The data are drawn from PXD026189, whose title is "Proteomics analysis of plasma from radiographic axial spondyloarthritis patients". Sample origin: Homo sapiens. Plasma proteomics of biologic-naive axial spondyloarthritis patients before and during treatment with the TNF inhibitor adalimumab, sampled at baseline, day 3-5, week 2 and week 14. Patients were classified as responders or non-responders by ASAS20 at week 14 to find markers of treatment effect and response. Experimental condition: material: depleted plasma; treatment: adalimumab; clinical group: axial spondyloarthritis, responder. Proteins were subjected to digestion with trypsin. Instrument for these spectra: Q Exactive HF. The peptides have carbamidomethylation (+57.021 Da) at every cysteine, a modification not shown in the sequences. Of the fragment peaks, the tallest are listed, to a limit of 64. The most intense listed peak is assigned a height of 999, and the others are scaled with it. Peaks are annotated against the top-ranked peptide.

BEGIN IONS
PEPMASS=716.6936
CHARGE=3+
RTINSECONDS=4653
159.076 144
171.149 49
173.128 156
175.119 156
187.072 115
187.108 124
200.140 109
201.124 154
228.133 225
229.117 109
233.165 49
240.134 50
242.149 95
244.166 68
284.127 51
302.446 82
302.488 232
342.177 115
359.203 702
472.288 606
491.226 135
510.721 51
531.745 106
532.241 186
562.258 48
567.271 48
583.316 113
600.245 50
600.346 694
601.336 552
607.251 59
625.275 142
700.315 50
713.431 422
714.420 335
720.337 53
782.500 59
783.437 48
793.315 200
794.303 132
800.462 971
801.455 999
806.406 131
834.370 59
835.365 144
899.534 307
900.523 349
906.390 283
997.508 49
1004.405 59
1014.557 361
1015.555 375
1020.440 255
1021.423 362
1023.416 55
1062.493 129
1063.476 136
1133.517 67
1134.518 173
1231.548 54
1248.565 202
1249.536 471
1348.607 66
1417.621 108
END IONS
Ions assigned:
y7: 800.462
y3: 359.203
y5: 600.346
y4: 472.288
b11: 1249.536
y6: 713.431
y9 isotope: 1015.555
b9: 1021.423
y9: 1014.557
y8: 899.534
b8: 906.390
y4-NH3++: 228.133
b7: 793.315
b10: 1134.518
internal SL-CO: 173.128
y1: 175.119
internal SL: 201.124
a2: 159.076
b11++: 625.275
internal VS: 187.108
y3-NH3: 342.177
b2: 187.072
y5-NH3: 583.316
internal LN[+0.9840]: 229.117
b13-H2O: 1417.621
internal LQ: 242.149
b12: 1348.607
internal PDHQE: 607.251
b9-NH3: 1004.405
internal PDHQEL: 720.337
b3: 284.127
y7-NH3: 783.437
Sequences that fit:
- DAPDHQELN[+0.9840]LDVSLQLPSR: moderate, 75%
- DAPDHQELNLDVSLQLPSR picked at isotope +1: very low, 10%
- DAPDHQ[+0.9840]ELNLDVSLQLPSR: very low, 5%
Source protein: Complement C3 (C3, P01024)
Protein positions: 1285-1303
Neutral mass: 2147.059 Da